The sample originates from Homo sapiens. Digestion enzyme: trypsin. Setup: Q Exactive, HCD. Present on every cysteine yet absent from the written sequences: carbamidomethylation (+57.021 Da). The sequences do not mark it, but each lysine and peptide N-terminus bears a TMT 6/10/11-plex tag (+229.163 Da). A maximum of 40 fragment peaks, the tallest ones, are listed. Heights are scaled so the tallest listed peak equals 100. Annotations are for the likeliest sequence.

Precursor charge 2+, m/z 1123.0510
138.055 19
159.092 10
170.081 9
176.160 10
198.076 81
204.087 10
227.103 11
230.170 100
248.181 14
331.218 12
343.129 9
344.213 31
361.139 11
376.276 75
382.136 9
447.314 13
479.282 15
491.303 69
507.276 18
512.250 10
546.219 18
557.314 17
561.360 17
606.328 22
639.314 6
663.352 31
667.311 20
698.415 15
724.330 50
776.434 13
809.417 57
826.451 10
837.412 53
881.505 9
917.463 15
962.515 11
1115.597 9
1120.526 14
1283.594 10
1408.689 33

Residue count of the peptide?
It has 15 residues.

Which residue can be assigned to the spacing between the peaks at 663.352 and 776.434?
The interval measures 113.082 and matches leucine or isoleucine (L/I), residue mass 113.084.

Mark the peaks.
[(159.092, "W immonium"), (230.170, "intact tag"), (344.213, "b1"), (376.276, "y1"), (479.282, "a2"), (491.303, "y2"), (507.276, "b2"), (606.328, "y3"), (639.314, "a3"), (663.352, "y4"), (667.311, "b3"), (724.330, "b4"), (776.434, "y5"), (809.417, "a5"), (837.412, "b5"), (962.515, "y6"), (1120.526, "b8"), (1283.594, "b9"), (1408.689, "y10")]

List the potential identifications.
NYCGLPGEYWLGN(deam)DK - 0.99